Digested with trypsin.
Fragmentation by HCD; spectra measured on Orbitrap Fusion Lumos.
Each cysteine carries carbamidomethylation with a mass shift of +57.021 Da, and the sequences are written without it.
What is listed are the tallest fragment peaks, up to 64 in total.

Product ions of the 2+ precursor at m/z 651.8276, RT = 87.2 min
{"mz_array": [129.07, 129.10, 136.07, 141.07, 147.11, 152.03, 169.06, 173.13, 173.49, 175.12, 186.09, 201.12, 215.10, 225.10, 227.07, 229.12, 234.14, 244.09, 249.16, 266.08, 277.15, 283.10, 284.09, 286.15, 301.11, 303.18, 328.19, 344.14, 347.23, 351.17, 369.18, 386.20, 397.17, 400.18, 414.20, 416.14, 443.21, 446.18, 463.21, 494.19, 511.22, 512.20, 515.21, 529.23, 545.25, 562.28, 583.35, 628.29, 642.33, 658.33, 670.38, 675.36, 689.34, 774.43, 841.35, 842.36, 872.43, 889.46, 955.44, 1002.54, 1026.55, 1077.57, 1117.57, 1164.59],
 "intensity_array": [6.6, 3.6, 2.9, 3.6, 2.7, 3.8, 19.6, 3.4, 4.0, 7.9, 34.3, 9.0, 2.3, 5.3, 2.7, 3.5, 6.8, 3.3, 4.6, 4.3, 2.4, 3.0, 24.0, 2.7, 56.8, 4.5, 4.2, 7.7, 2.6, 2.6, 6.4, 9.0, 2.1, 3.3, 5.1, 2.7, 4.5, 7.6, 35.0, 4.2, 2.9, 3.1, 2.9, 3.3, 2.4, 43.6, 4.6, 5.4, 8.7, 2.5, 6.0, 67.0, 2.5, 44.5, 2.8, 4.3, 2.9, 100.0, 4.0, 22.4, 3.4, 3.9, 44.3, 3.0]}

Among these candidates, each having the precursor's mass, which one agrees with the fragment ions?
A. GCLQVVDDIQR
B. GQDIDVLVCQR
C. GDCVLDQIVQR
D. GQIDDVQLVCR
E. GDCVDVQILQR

Answer: B (GQDIDVLVCQR). The matched b and y ions number 2 for A, 14 for B, 2 for C, 9 for D and 2 for E.

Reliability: very strong
Fragment assignments:
b2-NH3+ 169.06
y1+ 175.12
b2+ 186.09
int. DI-CO 201.12
int. DV 215.10
int. DI 229.12
int. QD 244.09
b3-H2O+ 283.10
b3-NH3+ 284.09
y2-NH3+ 286.15
b3+ 301.11
y2+ 303.18
int. IDV 328.19
int. DID 344.14
a4+ 386.20
b4-NH3+ 397.17
b4+ 414.20
int. DIDV 443.21
y3-NH3+ 446.18
y3+ 463.21
b5-H2O+ 511.22
b5-NH3+ 512.20
b5+ 529.23
y4-NH3+ 545.25
y4+ 562.28
b6+ 628.29
y5-NH3+ 658.33
y5+ 675.36
y6+ 774.43
y7-NH3+ 872.43
y7+ 889.46
y8+ 1002.54
y9+ 1117.57